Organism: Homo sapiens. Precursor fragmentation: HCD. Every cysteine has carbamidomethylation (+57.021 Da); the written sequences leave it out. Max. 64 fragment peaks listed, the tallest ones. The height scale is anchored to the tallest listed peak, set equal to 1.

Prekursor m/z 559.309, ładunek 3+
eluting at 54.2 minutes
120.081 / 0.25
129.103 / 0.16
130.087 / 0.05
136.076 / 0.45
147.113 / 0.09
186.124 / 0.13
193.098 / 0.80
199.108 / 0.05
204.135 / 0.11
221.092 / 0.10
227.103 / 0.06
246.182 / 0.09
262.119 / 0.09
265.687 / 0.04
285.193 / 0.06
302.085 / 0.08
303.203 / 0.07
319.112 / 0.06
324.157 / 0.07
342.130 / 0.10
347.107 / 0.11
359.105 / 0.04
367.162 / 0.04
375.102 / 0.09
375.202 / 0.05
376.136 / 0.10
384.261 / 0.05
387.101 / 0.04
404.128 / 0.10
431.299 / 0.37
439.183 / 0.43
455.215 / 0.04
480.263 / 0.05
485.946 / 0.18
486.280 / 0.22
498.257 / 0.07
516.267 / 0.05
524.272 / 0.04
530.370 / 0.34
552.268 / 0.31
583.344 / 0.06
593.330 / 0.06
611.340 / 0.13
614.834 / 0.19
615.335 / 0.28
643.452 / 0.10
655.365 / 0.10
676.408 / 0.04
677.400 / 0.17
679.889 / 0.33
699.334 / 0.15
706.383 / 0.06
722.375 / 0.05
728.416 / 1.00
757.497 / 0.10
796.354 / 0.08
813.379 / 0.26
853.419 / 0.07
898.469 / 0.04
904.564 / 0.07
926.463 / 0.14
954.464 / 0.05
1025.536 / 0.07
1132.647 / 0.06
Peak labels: 246.182 = y2, 431.299 = y4, 530.370 = y5, 265.687 = y5++, 643.452 = y6, 757.497 = y7, 904.564 = y8, 679.889 = y12++, 728.416 = y13++, 485.946 = y13+++, 221.092 = b2, 193.098 = a2, 186.124 = int GK, 199.108 = int PE-CO, 227.103 = int PE, 262.119 = int FN, 285.193 = int VGK, 324.157 = int PPE, 342.130 = int PED, 375.202 = int IFN, 439.183 = int PPED, 455.215 = int PEDI, 552.268 = int PPEDI, 699.334 = int PPEDIF, 120.081 = imm. F, 136.076 = imm. Y, 486.280 = y13+++ isotope
Candidate sequences:
* GYPPEDIFNLVGKKV - confident, 99%
Modifications: none
Molecular formula: C79H122N18O22
Calculated mass: 1674.8981 Da
Explained intensity: 64%
Bonds covered: 8 of 14
Neutral mass: 1674.905 Da
Stretches of unproven order: G1-Y2, P4-I7, G12-K13, K14-V15
Looks chimeric with: IPEGTILTM(+15.99)DMLTVK/3 at m/z 559.97, with 147.113 = y1, 498.257 = b5, 611.340 = b6, 706.383 = y6, 853.419 = y7, 954.464 = y8